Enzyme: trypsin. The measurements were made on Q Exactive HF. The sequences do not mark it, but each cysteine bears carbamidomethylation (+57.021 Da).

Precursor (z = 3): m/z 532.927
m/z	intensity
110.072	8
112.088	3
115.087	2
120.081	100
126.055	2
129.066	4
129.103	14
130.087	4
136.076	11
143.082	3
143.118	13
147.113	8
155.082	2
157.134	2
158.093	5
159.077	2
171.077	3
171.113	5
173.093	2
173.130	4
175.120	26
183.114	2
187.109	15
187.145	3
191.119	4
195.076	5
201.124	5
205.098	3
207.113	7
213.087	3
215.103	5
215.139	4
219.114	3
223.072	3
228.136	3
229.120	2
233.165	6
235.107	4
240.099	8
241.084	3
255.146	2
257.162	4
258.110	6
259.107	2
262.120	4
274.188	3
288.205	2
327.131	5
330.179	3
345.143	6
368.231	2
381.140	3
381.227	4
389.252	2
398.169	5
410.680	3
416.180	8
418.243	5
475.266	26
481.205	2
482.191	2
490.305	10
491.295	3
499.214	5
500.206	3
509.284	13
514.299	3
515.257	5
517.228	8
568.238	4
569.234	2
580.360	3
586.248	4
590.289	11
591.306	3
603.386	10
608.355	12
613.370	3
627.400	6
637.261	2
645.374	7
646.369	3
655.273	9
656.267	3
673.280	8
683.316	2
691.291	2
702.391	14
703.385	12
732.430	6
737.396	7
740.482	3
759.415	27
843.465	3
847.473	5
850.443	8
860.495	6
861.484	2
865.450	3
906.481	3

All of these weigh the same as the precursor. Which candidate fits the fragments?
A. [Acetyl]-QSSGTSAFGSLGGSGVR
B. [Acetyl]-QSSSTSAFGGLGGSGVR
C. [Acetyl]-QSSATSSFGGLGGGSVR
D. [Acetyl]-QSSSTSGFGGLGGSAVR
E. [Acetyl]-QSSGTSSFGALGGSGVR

C = [Acetyl]-QSSATSSFGGLGGGSVR.

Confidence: strong, 90%
Interpreted peaks: imm R-NH3 (112.088) | imm F (120.081) | a1 (143.082) | int GL-CO (143.118) | int AT-H2O (155.082) | y1-NH3 (158.093) | int SA (159.077) | b1 (171.077) | int GL (171.113) | int AT (173.093) | y1 (175.120) | int SV (187.109) | int FG (205.098) | int SF-CO (207.113) | int GGL (228.136) | int SF (235.107) | b2-H2O (240.099) | b2-NH3 (241.084) | y2-NH3 (257.162) | b2 (258.110) | int GGGS (259.107) | int FGG (262.120) | y2 (274.188) | b3-H2O (327.131) | b3 (345.143) | b4-H2O (398.169) | b4 (416.180) | y4 (418.243) | y5 (475.266) | b5-H2O (499.214) | b5-NH3 (500.206) | y6-NH3 (515.257) | b5 (517.228) | b6-H2O (586.248) | y13 2+ (591.306) | y7 (645.374) | b7-H2O (673.280) | b7 (691.291) | y8 (702.391) | y9 (759.415) | y10 (906.481)